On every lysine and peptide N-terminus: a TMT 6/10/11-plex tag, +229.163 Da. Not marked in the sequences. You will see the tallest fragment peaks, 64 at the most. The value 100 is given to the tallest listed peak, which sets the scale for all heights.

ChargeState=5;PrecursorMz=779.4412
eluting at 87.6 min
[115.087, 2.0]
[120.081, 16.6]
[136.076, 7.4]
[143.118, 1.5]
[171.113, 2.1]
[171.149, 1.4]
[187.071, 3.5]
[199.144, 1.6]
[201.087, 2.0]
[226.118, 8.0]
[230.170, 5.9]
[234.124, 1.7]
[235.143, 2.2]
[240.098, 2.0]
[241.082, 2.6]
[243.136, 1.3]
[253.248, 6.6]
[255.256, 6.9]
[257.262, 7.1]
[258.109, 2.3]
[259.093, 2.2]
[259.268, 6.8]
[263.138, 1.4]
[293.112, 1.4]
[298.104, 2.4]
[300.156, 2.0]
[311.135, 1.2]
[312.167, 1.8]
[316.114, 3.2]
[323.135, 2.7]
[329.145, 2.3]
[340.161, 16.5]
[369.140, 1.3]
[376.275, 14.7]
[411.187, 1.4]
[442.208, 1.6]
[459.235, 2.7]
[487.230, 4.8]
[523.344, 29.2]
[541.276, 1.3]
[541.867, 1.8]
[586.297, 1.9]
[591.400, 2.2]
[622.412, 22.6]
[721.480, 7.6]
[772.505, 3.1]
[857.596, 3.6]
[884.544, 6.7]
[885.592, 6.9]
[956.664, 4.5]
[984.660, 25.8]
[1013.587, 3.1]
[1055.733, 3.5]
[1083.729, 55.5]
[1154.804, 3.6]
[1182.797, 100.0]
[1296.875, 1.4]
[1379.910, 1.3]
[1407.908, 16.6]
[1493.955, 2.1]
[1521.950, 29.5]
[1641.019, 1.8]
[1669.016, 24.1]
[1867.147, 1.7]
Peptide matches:
#1 KGQLVVVPQNFVVAEQAGEEEGLEYVVFK (very high)
Mods: only the fixed ones | Chemical formula: C171[13C]12H289N38[15N]3O51 | Calculated mass: 3892.1595 Da | Backbone bonds with an ion: 15 of 28 | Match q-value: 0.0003 | Measured neutral mass: 3892.170 Da | Stretches of unproven order: K1-Q3, P8-Q9, A14-L23
Peak assignments:
120.081: F immonium
136.076: Y immonium
143.118: int(VA-CO)
171.113: int(VA)
171.149: int(VV-CO)
187.071: int(GE)
199.144: int(VV)
201.087: int(AE)
226.118: int(PQ)
230.170: tag ion
235.143: int(YV-CO)
240.098: int(EQ-H2O)
241.082: int(EE-H2O)
243.136: int(LE)
258.109: int(EQ)
259.093: int(EE)
263.138: int(YV)
293.112: int(EY)
298.104: int(GEE-H2O)
300.156: int(VAE)
311.135: int(AEQ-H2O)
316.114: int(GEE)
329.145: int(AEQ)
340.161: int(PQN)
376.275: y1
487.230: int(PQNF)
523.344: y2
586.297: int(PQNFV)
622.412: y3
721.480: y4
772.505: b3
857.596: a4
884.544: y5
885.592: b4
956.664: a5
984.660: b5
1013.587: y6
1055.733: a6
1083.729: b6
1154.804: a7
1182.797: b7
1379.910: a9
1407.908: b9
1493.955: a10
1521.950: b10
1641.019: a11
1669.016: b11
1867.147: b13

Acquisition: Taxonomy: Lathyrus oleraceus subsp. oleraceus. Recorded for this sample: material: seed protein isolate. The digest was prepared with trypsin. Measured on Q Exactive.